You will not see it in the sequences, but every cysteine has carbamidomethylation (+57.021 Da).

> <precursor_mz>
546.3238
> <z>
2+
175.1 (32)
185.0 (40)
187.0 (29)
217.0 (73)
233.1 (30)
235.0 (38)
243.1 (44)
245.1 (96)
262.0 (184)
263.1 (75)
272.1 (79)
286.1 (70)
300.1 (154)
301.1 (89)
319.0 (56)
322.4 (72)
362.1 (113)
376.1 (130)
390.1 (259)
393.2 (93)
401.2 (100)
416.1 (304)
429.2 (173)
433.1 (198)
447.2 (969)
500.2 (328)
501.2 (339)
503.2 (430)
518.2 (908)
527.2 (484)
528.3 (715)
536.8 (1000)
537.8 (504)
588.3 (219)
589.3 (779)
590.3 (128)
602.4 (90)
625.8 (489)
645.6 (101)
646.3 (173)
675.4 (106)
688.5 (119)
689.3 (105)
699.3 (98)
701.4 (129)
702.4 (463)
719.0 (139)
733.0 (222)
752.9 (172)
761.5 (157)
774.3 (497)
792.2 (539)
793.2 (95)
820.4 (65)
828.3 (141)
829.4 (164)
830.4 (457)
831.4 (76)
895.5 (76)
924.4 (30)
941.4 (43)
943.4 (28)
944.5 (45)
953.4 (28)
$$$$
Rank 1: FNQLPVELK(+4.03) (confidence 0.99)
Error: +0.5 ppm
Matched intensity: 26%
Cleavages seen: 7 of 8
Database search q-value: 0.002
Precursor neutral mass: 1090.633 Da
Order taken from the database: P5-V6
Fragment ions:
589.3: y5
702.4: y6
830.4: y7
503.2: b4
390.1: b3
262.0: b2
828.3: b7
376.1: y3-17
590.3: y5 M+1
362.1: a3
699.3: b6
245.1: b2-17
393.2: y3
831.4: y7 M+1
286.1: y5-18^2
944.5: y8
941.4: b8
924.4: b8-17

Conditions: This sample is of Homo sapiens origin. The study searches for cellular proteins that bind the interferon-induced antiviral protein MX2 in human 293T cells. Tagged MX2, MX1, the MX2 R11-13A mutant, GFP or GFP fused to the MX2 amino-terminal domain, or empty vector were over-expressed in cells labelled by 3-plex SILAC, affinity purified, pooled and compared by binding protein ratios. Recorded for this sample: strain: 293T; material: cell lysate; extract: streptavidin affinity purification. The protease used was trypsin. These spectra were measured on LTQ Orbitrap Velos. Fragment m/z values are accurate only to about 0.5.